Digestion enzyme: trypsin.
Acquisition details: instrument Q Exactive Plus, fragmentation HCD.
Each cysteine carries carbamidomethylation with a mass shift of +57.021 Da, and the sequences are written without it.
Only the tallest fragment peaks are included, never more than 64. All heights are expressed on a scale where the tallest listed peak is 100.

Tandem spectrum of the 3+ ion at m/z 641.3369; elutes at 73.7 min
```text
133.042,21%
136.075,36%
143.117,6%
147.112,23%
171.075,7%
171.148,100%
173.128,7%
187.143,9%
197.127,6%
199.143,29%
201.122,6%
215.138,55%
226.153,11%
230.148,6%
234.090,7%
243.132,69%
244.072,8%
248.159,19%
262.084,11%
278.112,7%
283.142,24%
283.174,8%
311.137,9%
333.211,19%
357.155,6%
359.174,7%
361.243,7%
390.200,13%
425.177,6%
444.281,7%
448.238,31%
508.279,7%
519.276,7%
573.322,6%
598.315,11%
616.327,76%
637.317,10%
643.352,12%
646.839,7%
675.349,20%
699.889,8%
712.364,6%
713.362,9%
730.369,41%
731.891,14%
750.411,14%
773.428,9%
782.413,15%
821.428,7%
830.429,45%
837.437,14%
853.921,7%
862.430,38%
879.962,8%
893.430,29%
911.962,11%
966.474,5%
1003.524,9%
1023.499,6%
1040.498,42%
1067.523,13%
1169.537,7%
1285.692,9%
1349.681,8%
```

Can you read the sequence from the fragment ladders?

The neutral mass of the precursor (m/z 641.3369, 3+) is 1920.989 Da.

y ions in order from the C-terminus, measured from water plus a proton (19.018):
y1 147.112: +128.094 = K
y2 248.159: +101.047 = T
y3 361.243: +113.084 = L/I
y4 508.279: +147.036 = M(+15.99)
y5 637.317: +129.038 = E
y6 750.411: +113.094 = L/I
y7 837.437: +87.026 = S
y8 966.474: +129.037 = E
y9 1067.523: +101.049 = T
y ion 1349.681: +282.158 = an unassigned stretch
MH+ - last y ion: 572.32 = an unassigned stretch

From a start of one proton (1.007), the b ions read from the N-terminal end:
b2 199.143: +198.136 = a gap consistent with V + V
b3 359.174: +160.031 = C(+57.02)

Given the precursor mass, the b ion at 359.174 and the y ion at 1349.681 break bonds that are 214.15 apart: a gap (could be L/I + T, in either order)

These steps get as far as [198.136 Da]C[214.15 Da][282.158 Da]TESLEM(ox)LTK, leaving the gaps open. L = Leu or Ile.

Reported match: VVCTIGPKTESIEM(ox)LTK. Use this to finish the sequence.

Gap 198.136 -> VV (198.137)
Gap 214.15 -> TI (214.132)
Gap 282.158 -> GPK (282.169)
Total: 1920.990 Da calculated, 1920.989 Da from the precursor.

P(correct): 0.99
Labelled peaks: {"147.112": "y1", "248.159": "y2", "361.243": "y3", "508.279": "y4", "637.317": "y5", "750.411": "y6", "837.437": "y7", "966.474": "y8", "1067.523": "y9", "598.315": "y10++", "646.839": "y11++", "1349.681": "y12", "675.349": "y12++", "731.891": "y13++", "782.413": "y14++", "862.430": "y15++", "911.962": "y16++", "199.143": "b2", "359.174": "b3", "230.148": "y2-H2O", "444.281": "y4-CH4SO", "573.322": "y5-CH4SO", "1003.524": "y9-CH4SO", "1285.692": "y12-CH4SO", "643.352": "y12-CH4SO++", "699.889": "y13-CH4SO++", "830.429": "y15-CH4SO++", "853.921": "y15-NH3++", "879.962": "y16-CH4SO++", "171.148": "a2", "283.174": "int. GPK", "133.042": "immonium C(cam)"}